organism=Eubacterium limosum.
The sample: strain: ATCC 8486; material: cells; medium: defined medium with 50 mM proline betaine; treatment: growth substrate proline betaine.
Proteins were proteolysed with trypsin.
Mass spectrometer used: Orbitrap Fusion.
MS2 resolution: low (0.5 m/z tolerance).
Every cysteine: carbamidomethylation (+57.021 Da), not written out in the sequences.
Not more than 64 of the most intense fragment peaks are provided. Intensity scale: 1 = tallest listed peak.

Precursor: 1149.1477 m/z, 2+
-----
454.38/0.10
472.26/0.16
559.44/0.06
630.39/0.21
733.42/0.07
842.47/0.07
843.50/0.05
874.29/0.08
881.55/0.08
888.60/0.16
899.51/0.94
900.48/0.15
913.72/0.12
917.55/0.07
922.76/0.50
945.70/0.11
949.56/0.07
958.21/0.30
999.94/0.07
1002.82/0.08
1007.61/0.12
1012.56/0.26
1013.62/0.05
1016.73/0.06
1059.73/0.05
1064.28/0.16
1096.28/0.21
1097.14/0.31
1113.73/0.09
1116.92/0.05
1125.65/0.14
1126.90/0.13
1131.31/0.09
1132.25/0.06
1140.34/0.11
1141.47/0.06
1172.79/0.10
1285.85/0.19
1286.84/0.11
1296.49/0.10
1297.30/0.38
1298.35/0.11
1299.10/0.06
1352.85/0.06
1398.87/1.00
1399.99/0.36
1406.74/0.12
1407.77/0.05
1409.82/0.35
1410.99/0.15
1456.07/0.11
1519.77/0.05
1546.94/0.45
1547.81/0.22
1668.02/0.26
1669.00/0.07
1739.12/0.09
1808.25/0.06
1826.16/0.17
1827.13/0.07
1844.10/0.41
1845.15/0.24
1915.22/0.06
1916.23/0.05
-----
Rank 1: GILVAPTVHGNLLIGPDASPVEK
Confidence: 99%
Alternative assignments: none
PTMs: none | Calculated monoisotopic mass: 2296.2791 Da | Intensity explained: 79% | Bond coverage: 16 of 22 | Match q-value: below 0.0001 | Observed mass: 2296.281 Da | Order not fixed by the main ion series: G1-I2, T7-V8, P16-D17, P20-K23
Annotation:
-----
454.38/0.10 b5
472.26/0.16 y4
559.44/0.06 y5
630.39/0.21 y6
733.42/0.07 b8-H2O
842.47/0.07 y8
843.50/0.05 ?
874.29/0.08 y17++
881.55/0.08 y9-H2O
888.60/0.16 b9
899.51/0.94 y9
900.48/0.15 y9 isotope
913.72/0.12 b19++ or y18-H2O++
917.55/0.07 a10
922.76/0.50 y18++
945.70/0.11 b10
949.56/0.07 ?
958.21/0.30 y19++
999.94/0.07 ?
1002.82/0.08 ?
1007.61/0.12 y20++
1012.56/0.26 y10
1013.62/0.05 y10 isotope
1016.73/0.06 ?
1059.73/0.05 b11
1064.28/0.16 y21++
1096.28/0.21 ?
1097.14/0.31 ?
1113.73/0.09 ?
1116.92/0.05 ?
1125.65/0.14 y11
1126.90/0.13 ?
1131.31/0.09 ?
1132.25/0.06 ?
1140.34/0.11 parent-H2O++
1141.47/0.06 ?
1172.79/0.10 b12
1285.85/0.19 b13
1286.84/0.11 b13 isotope
1296.49/0.10 ?
1297.30/0.38 ?
1298.35/0.11 ?
1299.10/0.06 ?
1352.85/0.06 y13
1398.87/1.00 b14
1399.99/0.36 b14 isotope
1406.74/0.12 ?
1407.77/0.05 ?
1409.82/0.35 y14
1410.99/0.15 y14 isotope
1456.07/0.11 b15
1519.77/0.05 ?
1546.94/0.45 y15
1547.81/0.22 y15 isotope
1668.02/0.26 b17
1669.00/0.07 b17 isotope
1739.12/0.09 b18
1808.25/0.06 ?
1826.16/0.17 b19
1827.13/0.07 b19 isotope
1844.10/0.41 y18
1845.15/0.24 y18 isotope
1915.22/0.06 y19
1916.23/0.05 y19 isotope
-----